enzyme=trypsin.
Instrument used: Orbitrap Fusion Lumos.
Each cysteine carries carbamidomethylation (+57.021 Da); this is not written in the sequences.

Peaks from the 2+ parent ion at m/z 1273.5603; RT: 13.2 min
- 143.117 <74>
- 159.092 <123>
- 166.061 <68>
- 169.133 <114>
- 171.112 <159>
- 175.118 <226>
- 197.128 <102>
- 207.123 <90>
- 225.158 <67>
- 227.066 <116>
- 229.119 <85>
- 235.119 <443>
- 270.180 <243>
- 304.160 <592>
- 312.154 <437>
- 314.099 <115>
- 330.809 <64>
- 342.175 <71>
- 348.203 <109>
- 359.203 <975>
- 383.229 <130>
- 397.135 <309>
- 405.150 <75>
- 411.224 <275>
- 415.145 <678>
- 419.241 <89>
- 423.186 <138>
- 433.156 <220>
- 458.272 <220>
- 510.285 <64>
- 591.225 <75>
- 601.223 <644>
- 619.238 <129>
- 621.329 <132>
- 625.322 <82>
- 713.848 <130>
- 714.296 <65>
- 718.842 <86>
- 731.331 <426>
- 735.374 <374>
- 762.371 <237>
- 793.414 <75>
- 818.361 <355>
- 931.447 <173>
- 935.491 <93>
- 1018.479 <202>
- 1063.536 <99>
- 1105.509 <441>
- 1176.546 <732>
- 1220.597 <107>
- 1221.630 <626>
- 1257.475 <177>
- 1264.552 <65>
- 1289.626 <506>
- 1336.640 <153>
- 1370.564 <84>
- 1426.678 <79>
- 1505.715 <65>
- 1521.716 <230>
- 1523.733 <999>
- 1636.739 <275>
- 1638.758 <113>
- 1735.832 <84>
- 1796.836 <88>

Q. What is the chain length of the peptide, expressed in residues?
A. Residue count: 23.

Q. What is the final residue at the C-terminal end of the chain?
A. Arginine, R.

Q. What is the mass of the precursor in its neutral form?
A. Subtract 1.00728 from the m/z and multiply the result by 2: 2545.106 Da.

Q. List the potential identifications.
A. [Acetyl]-SDSTWMSADPHLASSLSPSQDER
Estimated confidence: 99%

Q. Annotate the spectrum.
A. 175.12 -> y1, 304.16 -> y2, 731.33 -> y6, 818.36 -> y7, 931.45 -> y8, 1018.48 -> y9, 1105.51 -> y10, 1176.55 -> y11, 1289.63 -> y12, 1426.68 -> y13, 713.85 -> y13++, 1523.73 -> y14, 762.37 -> y14++, 1638.76 -> y15, 1796.84 -> y17, 433.16 -> b4, 619.24 -> b5, 1257.48 -> b11, 1370.56 -> b12, 714.30 -> y6-NH3, 1505.72 -> y14-H2O, 227.07 -> b2-H2O, 314.10 -> b3-H2O, 415.15 -> b4-H2O, 601.22 -> b5-H2O, 1264.55 -> p-H2O++, 207.12 -> internal-PH-CO, 235.12 -> internal-PH, 348.20 -> internal-PHL, 419.24 -> internal-PHLA, 159.09 -> W immonium

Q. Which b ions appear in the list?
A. b4, b5, b11 and b12.

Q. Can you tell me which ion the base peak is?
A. Peak m/z 1523.733 -> y14: the last 14 residues (PHLASSLSPSQDER), charge 1+.

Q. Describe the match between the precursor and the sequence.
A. The theoretical m/z is 1273.5586, which gives an error of +1.3 ppm.